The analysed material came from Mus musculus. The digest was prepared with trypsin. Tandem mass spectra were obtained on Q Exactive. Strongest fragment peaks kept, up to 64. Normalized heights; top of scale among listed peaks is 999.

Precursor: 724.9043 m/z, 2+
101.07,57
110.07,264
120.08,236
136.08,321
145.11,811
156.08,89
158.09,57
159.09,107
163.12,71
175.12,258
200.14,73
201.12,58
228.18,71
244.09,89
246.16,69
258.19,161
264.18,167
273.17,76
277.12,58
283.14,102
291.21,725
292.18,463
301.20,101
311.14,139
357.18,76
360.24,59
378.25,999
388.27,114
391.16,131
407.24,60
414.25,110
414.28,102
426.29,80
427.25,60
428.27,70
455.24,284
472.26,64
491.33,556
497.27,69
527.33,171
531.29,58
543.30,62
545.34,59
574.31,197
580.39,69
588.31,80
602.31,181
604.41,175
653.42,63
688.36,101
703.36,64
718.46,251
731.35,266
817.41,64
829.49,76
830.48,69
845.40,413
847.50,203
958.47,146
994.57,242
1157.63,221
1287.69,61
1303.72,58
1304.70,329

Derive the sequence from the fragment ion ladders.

From precursor m/z 724.9043 and charge 2+, the neutral mass comes to 1447.794 Da.

y ions in order from the C-terminus, measured from water plus a proton (19.018):
y1 291.21: +272.19 = K(+144.10)
y2 378.25: +87.04 = S
y3 491.33: +113.08 = L/I
y4 604.41: +113.08 = L/I
y5 718.46: +114.05 = N
y6 847.50: +129.04 = E
y7 994.57: +147.07 = F
y8 1157.63: +163.06 = Y
Mass difference, last y ion to MH+: 291.17 = F with the terminal +144.10

Stepping through the b ions from the N-terminus, beginning from a proton (1.007):
b1 292.18: +291.17 = F with the terminal +144.10
b2 455.24: +163.06 = Y
b3 602.31: +147.07 = F
b4 731.35: +129.04 = E
b5 845.40: +114.05 = N
b6 958.47: +113.07 = L/I
Spacing between the final b ion and MH+ minus water: 472.32 = a stretch that the mass alone does not identify

Answer: the peptide is [+144.1021]-FYFENLLSK[+144.1021], with calculated mass 1447.795 Da. The mass differences alone cannot distinguish L from I.

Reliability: 99%
Fragment ions: 120.08 is imm. F | 136.08 is imm. Y | 145.11 is cleaved tag | 201.12 is internal LS | 244.09 is internal EN | 264.18 is a(1) | 277.12 is internal FE | 283.14 is internal YF-CO | 291.21 is y(1) | 292.18 is b(1) | 311.14 is internal YF | 357.18 is internal ENL | 360.24 is y(2)-H2O | 378.25 is y(2) | 391.16 is internal FEN | 427.25 is a(2) | 455.24 is b(2) | 491.33 is y(3) | 574.31 is a(3) | 602.31 is b(3) | 604.41 is y(4) | 703.36 is a(4) | 718.46 is y(5) | 731.35 is b(4) | 829.49 is y(6)-H2O | 830.48 is y(6)-NH3 | 845.40 is b(5) | 847.50 is y(6) | 958.47 is b(6) | 994.57 is y(7) | 1157.63 is y(8)